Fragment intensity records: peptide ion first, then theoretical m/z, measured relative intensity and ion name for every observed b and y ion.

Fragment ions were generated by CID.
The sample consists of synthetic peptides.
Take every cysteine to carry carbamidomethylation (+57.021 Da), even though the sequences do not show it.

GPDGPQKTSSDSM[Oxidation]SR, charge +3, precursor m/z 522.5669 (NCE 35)
'155.081': 571 b2
'175.119': 571 y1
'248.613': 1428 y4++
'262.151': 857 y2
'270.108': 1714 b3
'306.126': 286 y5++
'327.130': 1714 b4
'340.672': 1142 b7++
'349.642': 1142 y6++
'391.196': 1142 b8++
'393.158': 857 y7++
'409.186': 1428 y3
'424.183': 286 b5
'434.712': 4570 b9++
'443.682': 1428 y8++
'478.228': 2571 b10++
'496.218': 5429 y4
'507.730': 9140 y9++
'535.741': 1714 b11++
'552.241': 1142 b6
'571.759': 571 y10++
'579.257': 571 b12++
'611.245': 6284 y5
'620.285': 3427 y11++
'648.796': 9999 y12++
'652.775': 1142 b13++
'680.336': 1999 b7
'696.291': 571 b14++
'698.277': 8568 y6
'706.310': 6000 y13++
'781.384': 857 b8
'785.309': 2285 y7
'868.416': 857 b9
'886.357': 571 y8

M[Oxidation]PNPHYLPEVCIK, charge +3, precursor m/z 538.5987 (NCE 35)
'245.095': 400 b2
'297.129': 500 b5++
'324.673': 300 y5++
'359.138': 200 b3
'373.199': 8398 y6++
'378.660': 4699 b6++
'420.228': 300 y3
'429.741': 700 y7++
'435.202': 5097 b7++
'483.729': 200 b8++
'511.273': 1100 y8++
'519.296': 1200 y4
'579.802': 1100 y9++
'593.250': 1300 b5
'628.329': 1200 y10++
'648.339': 700 y5
'677.800': 300 b11++
'685.350': 800 y11++
'734.342': 1899 b12++
'745.391': 9999 y6
'756.313': 1200 b6
'858.475': 700 y7
'869.397': 1899 b7
'1021.539': 200 y8

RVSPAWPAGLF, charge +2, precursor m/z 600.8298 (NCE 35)
'279.170': 300 y2
'336.192': 200 y3
'343.209': 400 b3
'397.719': 100 b7++
'407.229': 300 y4
'433.238': 200 b8++
'461.748': 800 b9++
'504.282': 8900 y5
'511.299': 600 b5
'518.290': 9999 b10++
'690.361': 600 y6
'697.378': 7797 b6
'794.431': 200 b7
'858.451': 400 y8
'865.468': 500 b8
'922.489': 900 b9
'1035.573': 1300 b10

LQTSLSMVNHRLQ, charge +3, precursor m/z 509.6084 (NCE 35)
'242.150': 1400 b2
'334.185': 100 y5++
'343.198': 200 b3
'492.756': 1700 y8++
'549.298': 300 y9++
'592.814': 1100 y10++
'634.332': 1400 b11++
'643.338': 9999 y11++
'667.363': 200 y5
'690.874': 500 b12++
'707.367': 1200 y12++

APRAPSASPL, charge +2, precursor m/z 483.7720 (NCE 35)
'169.097': 100 b2
'229.155': 8598 y2
'316.187': 1700 y3
'325.198': 200 b3
'326.182': 100 b7++
'369.698': 400 b8++
'387.224': 300 y4
'396.235': 500 b4
'418.225': 2600 b9++
'448.253': 500 y9++
'474.256': 5097 y5
'571.309': 300 y6
'580.320': 300 b6
'642.346': 100 y7
'651.357': 1500 b7
'738.389': 9999 b8

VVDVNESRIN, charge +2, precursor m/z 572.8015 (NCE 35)
'199.144': 2199 b2
'246.145': 1899 y2
'314.171': 4499 b3
'366.685': 300 y6++
'402.246': 1700 y3
'413.239': 2600 b4
'450.233': 3601 b8++
'473.733': 900 y8++
'489.278': 5000 y4
'506.775': 2400 b9++
'523.267': 800 y9++
'527.282': 1200 b5
'618.321': 3000 y5
'656.325': 1800 b6
'732.363': 9701 y6
'743.357': 600 b7
'831.432': 2099 y7
'899.458': 5000 b8
'946.459': 9999 y8
'1012.542': 5200 b9
'1045.527': 200 y9

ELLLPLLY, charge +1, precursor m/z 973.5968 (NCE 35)
'295.165': 300 y2
'356.218': 300 b3
'469.302': 400 b4
'505.302': 6699 y4
'566.355': 700 b5
'618.386': 900 y5
'679.439': 3701 b6
'731.470': 200 y6
'792.523': 9999 b7

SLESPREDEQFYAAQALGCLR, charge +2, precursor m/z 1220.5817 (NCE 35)
'505.255': 400 y4
'586.265': 100 b10++
'618.339': 400 y5
'670.352': 300 b6
'689.376': 600 y6
'799.394': 400 b7
'817.435': 800 y7
'885.909': 100 y15++
'888.472': 900 y8
'914.421': 5898 b8
'959.509': 1200 y9
'963.960': 300 y16++
'1012.486': 1899 y17++
'1043.464': 1600 b9
'1056.002': 9999 y18++
'1120.524': 400 y19++
'1122.572': 1200 y10
'1171.523': 500 b10
'1177.066': 300 y20++
'1269.641': 1000 y11
'1318.591': 500 b11
'1397.699': 2199 y12
'1481.654': 700 b12
'1526.742': 6498 y13
'1552.691': 700 b13
'1623.729': 800 b14
'1641.769': 1000 y14
'1751.787': 600 b15
'1770.812': 500 y15
'1822.824': 400 b16
'1935.908': 500 b17
'1992.930': 200 b18

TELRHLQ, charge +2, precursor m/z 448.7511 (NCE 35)
'147.076': 3701 y1
'231.098': 2900 b2
'260.160': 3401 y2
'319.174': 700 b5++
'333.706': 8500 y5++
'344.182': 300 b3
'375.716': 5200 b6++
'397.219': 1000 y3
'398.227': 1300 y6++
'500.283': 1500 b4
'553.320': 2099 y4
'637.342': 6699 b5
'666.405': 6098 y5
'750.426': 9999 b6
'795.447': 200 y6

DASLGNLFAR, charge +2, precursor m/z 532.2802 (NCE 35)
'175.119': 400 y1
'187.071': 700 b2
'246.156': 1500 y2
'274.103': 1700 b3
'387.187': 1300 b4
'393.224': 3300 y3
'395.732': 200 y7++
'439.248': 5400 y8++
'444.209': 700 b5
'474.767': 200 y9++
'506.309': 1200 y4
'558.252': 200 b6
'620.352': 1600 y5
'671.336': 1000 b7
'677.373': 9999 y6
'790.457': 2600 y7
'818.404': 600 b8
'877.489': 1899 y8
'889.441': 400 b9

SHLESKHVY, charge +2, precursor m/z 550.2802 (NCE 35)
'182.081': 300 y1
'225.098': 2600 b2
'281.150': 600 y2
'338.182': 1500 b3
'410.209': 500 b7++
'418.208': 1100 y3
'459.743': 9999 b8++
'467.225': 800 b4
'506.764': 600 y8++
'554.257': 200 b5
'633.336': 700 y5
'682.352': 700 b6
'762.378': 1200 y6
'819.411': 100 b7
'875.462': 2400 y7
'918.479': 200 b8

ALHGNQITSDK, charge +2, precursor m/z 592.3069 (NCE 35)
'322.187': 600 b3
'349.172': 200 y3
'379.209': 200 b4
'418.225': 100 b8++
'450.219': 600 y4
'493.252': 200 b5
'500.246': 9999 y9++
'519.254': 700 b10++
'556.788': 1000 y10++
'563.304': 600 y5
'691.362': 200 y6
'734.394': 500 b7
'805.405': 400 y7
'835.442': 300 b8
'862.427': 2800 y8
'922.474': 200 b9
'999.485': 300 y9
'1037.501': 500 b10

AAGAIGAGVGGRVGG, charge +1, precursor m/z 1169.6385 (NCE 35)
'384.224': 200 b5
'388.230': 300 y4
'441.246': 300 b6
'445.252': 400 y5
'502.273': 500 y6
'512.283': 400 b7
'569.304': 600 b8
'601.342': 700 y7
'658.363': 1899 y8
'668.373': 1200 b9
'725.394': 500 b10
'729.400': 1800 y9
'782.416': 300 b11
'786.422': 3100 y10
'899.506': 1700 y11
'938.517': 9999 b12
'970.543': 1500 y12
'1027.564': 3701 y13
'1037.585': 1899 b13
'1094.607': 2600 b14
'1098.601': 600 y14

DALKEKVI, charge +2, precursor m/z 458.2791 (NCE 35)
'132.102': 400 y1
'187.071': 2099 b2
'231.170': 2099 y2
'300.155': 1300 b3
'308.705': 100 y5++
'343.198': 200 b6++
'359.265': 700 y3
'365.247': 3798 y6++
'392.732': 9999 b7++
'400.766': 6201 y7++
'428.250': 400 b4
'488.308': 1700 y4
'557.293': 1200 b5
'616.403': 3798 y5
'685.388': 4099 b6
'729.487': 1899 y6
'784.456': 3701 b7